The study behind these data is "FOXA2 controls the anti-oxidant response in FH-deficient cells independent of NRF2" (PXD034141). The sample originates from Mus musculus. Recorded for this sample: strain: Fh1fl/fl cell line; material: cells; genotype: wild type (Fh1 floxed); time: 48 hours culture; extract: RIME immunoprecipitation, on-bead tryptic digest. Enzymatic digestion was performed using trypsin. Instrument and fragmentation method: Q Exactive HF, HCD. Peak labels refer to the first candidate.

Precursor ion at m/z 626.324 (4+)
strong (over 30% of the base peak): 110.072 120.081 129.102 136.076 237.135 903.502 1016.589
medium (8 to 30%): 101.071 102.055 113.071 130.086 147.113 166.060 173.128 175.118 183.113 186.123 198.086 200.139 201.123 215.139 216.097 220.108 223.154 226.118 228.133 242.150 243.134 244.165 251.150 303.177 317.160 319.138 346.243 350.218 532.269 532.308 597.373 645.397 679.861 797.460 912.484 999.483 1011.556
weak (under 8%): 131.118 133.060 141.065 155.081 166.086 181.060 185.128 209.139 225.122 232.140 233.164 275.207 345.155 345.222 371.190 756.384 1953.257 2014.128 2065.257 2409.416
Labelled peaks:
- y1 +K, 147.113
- y2 +K, 275.207
- y3 +A, 346.243
- y5 +GE, 532.308
- y6 +L, 645.397
- y13++, 679.861
- b1 +[Delta:H(2)C(2)]-N, 141.065
- b2 +G, 198.086
- b3 +F, 345.155
- y1-H2O, 129.102
- y1-NH3, 130.086
- b2-NH3, 181.060
- a1, 113.071
- a3, 317.160
- internal LGEA, 371.190
- Imm-Q, 101.071
- Imm-E, 102.055
- Imm-F, 120.081
What it could be: {"[Delta:H(2)C(2)]-NGFIQSLKDDPSQSTNVLGEAKK": "very weak"}
Observed mass: 2501.267 Da